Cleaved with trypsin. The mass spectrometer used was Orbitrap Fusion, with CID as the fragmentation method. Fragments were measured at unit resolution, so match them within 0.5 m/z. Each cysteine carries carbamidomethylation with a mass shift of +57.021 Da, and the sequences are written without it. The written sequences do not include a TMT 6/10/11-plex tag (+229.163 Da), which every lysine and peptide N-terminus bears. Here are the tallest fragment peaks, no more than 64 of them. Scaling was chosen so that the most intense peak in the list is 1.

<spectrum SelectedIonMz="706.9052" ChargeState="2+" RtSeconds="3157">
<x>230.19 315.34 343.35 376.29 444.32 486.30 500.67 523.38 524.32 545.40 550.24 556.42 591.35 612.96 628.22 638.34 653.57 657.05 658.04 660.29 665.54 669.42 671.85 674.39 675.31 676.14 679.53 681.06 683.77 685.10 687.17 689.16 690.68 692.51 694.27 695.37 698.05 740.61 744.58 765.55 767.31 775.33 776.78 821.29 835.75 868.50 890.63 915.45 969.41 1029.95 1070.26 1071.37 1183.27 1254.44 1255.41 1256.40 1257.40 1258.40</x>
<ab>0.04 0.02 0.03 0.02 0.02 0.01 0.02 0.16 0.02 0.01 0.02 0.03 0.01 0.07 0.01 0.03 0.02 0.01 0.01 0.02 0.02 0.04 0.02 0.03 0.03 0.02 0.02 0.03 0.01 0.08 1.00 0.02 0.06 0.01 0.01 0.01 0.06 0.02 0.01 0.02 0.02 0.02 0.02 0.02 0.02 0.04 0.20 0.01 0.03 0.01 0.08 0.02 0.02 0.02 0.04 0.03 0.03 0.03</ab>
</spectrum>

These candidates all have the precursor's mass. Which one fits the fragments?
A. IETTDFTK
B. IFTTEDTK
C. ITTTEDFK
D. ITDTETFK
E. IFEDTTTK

Answer: C
b and y ions matched: 4 for A, 6 for B, 12 for C, 8 for D and 5 for E.

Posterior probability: 99%
Peak assignments: b1 (343.35) | y1 (376.29) | y2 (523.38) | y2 iso1 (524.32) | y3 (638.34) | parent-H2O++ (698.05) | b5 (775.33) | y5 (868.50) | b6 (890.63) | y6 (969.41)